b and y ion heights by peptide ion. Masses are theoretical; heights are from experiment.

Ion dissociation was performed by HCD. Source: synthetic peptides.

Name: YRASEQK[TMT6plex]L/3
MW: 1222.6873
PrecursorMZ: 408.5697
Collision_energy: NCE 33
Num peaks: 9
132.102 63 y1
304.145 17 b5^2
320.172 24 b2
391.209 11 b3
478.241 38 b4
489.360 100 y2
546.804 100 b7^2
607.283 81 b5
617.418 9 y3

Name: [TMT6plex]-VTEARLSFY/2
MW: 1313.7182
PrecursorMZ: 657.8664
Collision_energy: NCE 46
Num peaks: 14
182.081 17 y1
329.150 17 y2
329.239 60 b1
393.737 17 b5^2
430.286 43 b2
450.279 1 b6^2
493.795 3 b7^2
559.329 100 b3
567.329 1 b8^2
630.366 41 b4
685.367 6 y5
756.404 28 y6
885.446 4 y7
986.494 9 y8

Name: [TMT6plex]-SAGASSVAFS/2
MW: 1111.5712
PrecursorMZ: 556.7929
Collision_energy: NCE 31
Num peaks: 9
106.050 3 y1
253.118 31 y2
388.239 3 b2
445.261 5 b3
516.298 11 b4
603.330 11 b5
690.362 62 b6
789.430 44 b7
860.468 100 b8

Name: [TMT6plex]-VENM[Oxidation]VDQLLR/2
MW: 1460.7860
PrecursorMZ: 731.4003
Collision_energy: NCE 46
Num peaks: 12
175.119 100 y1
288.203 23 y2
329.239 55 b1
401.287 11 y3
458.281 62 b2
529.346 97 y4
572.324 61 b3
644.373 8 y5
719.360 9 b4
743.441 10 y6
818.428 1 b5
933.455 2 b6

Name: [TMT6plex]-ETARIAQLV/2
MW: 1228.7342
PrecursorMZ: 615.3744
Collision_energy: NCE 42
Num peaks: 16
118.086 20 y1
231.170 41 y2
344.203 94 b4^2
359.213 57 b1
400.745 11 b5^2
436.272 30 y8^2
460.260 43 b2
500.293 100 b7^2
531.298 43 b3
543.350 44 y5
556.835 22 b8^2
687.399 7 b4
770.488 13 y7
800.483 4 b5
871.520 50 b6
999.578 11 b7

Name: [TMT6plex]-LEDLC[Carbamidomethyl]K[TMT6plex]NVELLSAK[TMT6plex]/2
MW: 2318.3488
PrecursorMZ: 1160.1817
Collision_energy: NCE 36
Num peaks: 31
343.254 19 b1
376.276 100 y1
447.313 47 y2
472.297 31 b2
534.345 90 y3
587.324 91 b3
647.429 41 y4
666.373 7 b7^2
700.408 22 b4
715.908 7 b8^2
760.513 42 y5
780.429 47 b9^2
810.481 10 y10^2
836.971 41 b10^2
860.439 23 b5
867.023 70 y11^2
889.556 39 y6
893.513 23 b11^2
924.537 29 y12^2
937.029 20 b12^2
988.624 12 y7
989.058 14 y13^2
1102.667 34 y8
1217.696 26 b6
1331.739 39 b7
1430.808 16 b8
1459.925 12 y9
1559.850 34 b9
1672.934 17 b10
1733.040 16 y11
1786.018 18 b11

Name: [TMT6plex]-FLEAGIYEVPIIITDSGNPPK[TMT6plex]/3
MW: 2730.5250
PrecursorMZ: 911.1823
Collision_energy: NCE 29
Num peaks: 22
285.694 22 y3^2
376.276 38 y1
473.328 27 y2
490.323 2 b2
570.381 100 y3
619.365 3 b3
684.424 10 y4
690.402 4 b4
741.446 13 y5
747.424 13 b5
828.478 12 y6
860.508 40 b6
943.505 12 y7
1023.571 11 b7
1044.552 15 y8
1152.614 40 b8
1157.636 11 y9
1251.682 76 b9
1270.720 5 y10
1461.819 7 b11
1480.857 9 y12
1574.903 3 b12

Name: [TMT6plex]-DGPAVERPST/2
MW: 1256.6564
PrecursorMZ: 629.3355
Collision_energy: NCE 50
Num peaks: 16
120.066 6 y1
207.098 9 y2
304.150 27 y3
345.197 64 b1
402.219 32 b2
460.251 16 y4
477.764 21 b7^2
499.271 12 b3
569.806 5 b9^2
570.308 100 b4
589.294 4 y5
669.377 50 b5
688.362 5 y6
798.419 27 b6
856.452 6 y8
913.474 73 y9

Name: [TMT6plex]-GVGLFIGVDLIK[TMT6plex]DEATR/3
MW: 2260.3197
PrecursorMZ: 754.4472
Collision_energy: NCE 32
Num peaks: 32
175.119 22 y1
287.192 5 b1
347.204 15 y3
386.260 7 b2
443.282 4 b3
474.769 3 y6^2
476.246 56 y4
531.311 3 y7^2
556.366 13 b4
587.853 100 y8^2
591.273 5 y5
645.367 5 y9^2
694.901 6 y10^2
703.434 27 b5
723.412 12 y11^2
779.954 10 y12^2
816.518 14 b6
836.034 12 b12^2
853.488 7 y13^2
873.540 12 b7
893.548 80 b13^2
910.030 4 y14^2
938.541 22 y15^2
948.531 10 y6
958.069 23 b14^2
988.075 6 y16^2
993.587 8 b15^2
1044.111 22 b16^2
1061.615 5 y7
1087.635 46 b9
1289.726 6 y9
1445.816 4 y11

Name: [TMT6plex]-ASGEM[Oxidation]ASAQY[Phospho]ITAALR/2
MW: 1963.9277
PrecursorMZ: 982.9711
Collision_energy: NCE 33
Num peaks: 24
175.119 100 y1
288.203 34 y2
301.207 89 b1
359.240 53 y3
388.239 49 b2
430.277 29 y4
445.261 26 b3
531.325 35 y5
574.303 78 b4
644.409 16 y6
721.339 24 b5
792.376 30 b6
879.408 23 b7
887.439 24 y7
1015.497 16 y8
1078.504 16 b9
1086.534 30 y9
1173.566 51 y10
1244.604 29 y11
1321.533 6 b10
1391.639 7 y12
1434.617 7 b11
1577.703 6 y14
1664.735 10 y15

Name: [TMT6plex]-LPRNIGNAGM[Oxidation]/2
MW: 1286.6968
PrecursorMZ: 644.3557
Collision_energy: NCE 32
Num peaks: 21
166.053 37 y1
223.075 34 y2
294.112 11 y3
343.254 100 b1
408.155 3 y4
412.271 10 b5^2
440.307 1 b2
440.782 9 b6^2
465.176 5 y5
473.232 1 y9^2
497.803 52 b7^2
533.322 53 b8^2
561.833 93 b9^2
578.260 3 y6
596.408 6 b3
710.451 4 b4
823.535 4 b5
880.557 6 b6
945.457 45 y9
994.600 18 b7
1122.658 13 b9

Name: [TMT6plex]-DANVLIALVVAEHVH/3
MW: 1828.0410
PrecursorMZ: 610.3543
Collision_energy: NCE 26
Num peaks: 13
156.077 100 y1
346.180 13 y6^2
452.256 17 y8^2
521.247 28 y4
592.284 49 y5
629.346 56 b4
691.352 75 y6
742.430 67 b5
790.421 71 y7
903.505 29 y8
926.551 44 b7
974.542 31 y9
1087.626 15 y10

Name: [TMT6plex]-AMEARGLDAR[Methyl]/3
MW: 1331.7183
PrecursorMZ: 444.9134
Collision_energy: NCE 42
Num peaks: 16
188.103 4 y3^2
189.135 43 y1
260.172 100 y2
301.207 27 b1
375.199 8 y3
386.725 45 y7^2
394.718 4 b5^2
432.248 26 b2
479.771 2 b7^2
488.283 3 y4
516.766 4 y9^2
537.284 18 b8^2
545.304 19 y5
561.290 27 b3
632.328 8 b4
845.450 3 b6

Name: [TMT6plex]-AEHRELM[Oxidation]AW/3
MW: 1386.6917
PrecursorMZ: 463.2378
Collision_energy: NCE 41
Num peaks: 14
205.097 31 y1
276.134 5 y2
284.158 3 b3^2
301.207 13 b1
362.209 37 b4^2
426.730 100 b5^2
430.250 46 b2
483.272 72 b6^2
556.790 12 b7^2
567.309 16 b3
592.308 2 b8^2
723.410 2 b4
852.453 3 b5
965.537 2 b6